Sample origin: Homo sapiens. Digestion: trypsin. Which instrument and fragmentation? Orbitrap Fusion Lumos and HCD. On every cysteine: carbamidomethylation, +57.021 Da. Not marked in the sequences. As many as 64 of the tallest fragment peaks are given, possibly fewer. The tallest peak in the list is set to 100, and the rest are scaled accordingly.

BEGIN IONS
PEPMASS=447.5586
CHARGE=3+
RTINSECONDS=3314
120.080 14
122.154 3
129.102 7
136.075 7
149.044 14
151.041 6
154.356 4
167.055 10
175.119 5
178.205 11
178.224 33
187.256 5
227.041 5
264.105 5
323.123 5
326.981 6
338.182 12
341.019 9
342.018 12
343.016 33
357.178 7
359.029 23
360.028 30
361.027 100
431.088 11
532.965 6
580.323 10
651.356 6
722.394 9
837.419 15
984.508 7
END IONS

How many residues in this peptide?
10 residues in total.

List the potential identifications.
NELFDAAK[GG]YR (prob. 99%)

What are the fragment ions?
120.080 (imm. F); 136.075 (imm. Y); 175.119 (y1+); 338.182 (y2+); 357.178 (b3+); 580.323 (y3+); 651.356 (y4+); 722.394 (y5+); 837.419 (y6+)